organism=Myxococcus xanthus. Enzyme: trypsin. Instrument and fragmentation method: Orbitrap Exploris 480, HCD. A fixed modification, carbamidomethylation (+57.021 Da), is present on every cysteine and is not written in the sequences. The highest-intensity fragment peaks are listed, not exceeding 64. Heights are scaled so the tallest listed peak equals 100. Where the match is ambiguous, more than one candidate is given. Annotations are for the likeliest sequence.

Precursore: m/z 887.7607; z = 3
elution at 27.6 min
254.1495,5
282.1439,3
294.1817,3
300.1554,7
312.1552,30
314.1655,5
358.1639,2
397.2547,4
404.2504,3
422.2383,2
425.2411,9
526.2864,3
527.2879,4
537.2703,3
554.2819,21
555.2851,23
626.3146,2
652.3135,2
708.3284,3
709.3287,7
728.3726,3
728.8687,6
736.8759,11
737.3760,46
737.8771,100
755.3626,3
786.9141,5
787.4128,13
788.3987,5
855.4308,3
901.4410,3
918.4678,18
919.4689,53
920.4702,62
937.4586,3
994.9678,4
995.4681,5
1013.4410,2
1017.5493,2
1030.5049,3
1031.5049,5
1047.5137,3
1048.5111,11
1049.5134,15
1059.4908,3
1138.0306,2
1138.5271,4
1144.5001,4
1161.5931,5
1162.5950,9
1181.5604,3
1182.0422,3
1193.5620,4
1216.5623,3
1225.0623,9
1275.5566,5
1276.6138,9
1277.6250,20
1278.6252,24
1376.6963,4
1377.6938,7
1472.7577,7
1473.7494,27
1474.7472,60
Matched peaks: {"y4": 404.2504, "y17 2+": 937.4586, "y18 2+": 994.9678, "y21 2+": 1138.0306, "y23 2+": 1225.0623, "b6-H2O": 527.2879, "y18 2+ 13C": 995.4681, "y21 2+ 13C": 1138.5271}
ID: LVSSGTQDSFSGM[Oxidation]SSDEKWLVASVK 90%
Chemical formula: C114H181N29O42S
Theoretical neutral mass: 2660.2640 Da
Precursor error: -1.4 ppm
Bonds covered: 5 of 24
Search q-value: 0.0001
Observed mass: 2660.260 Da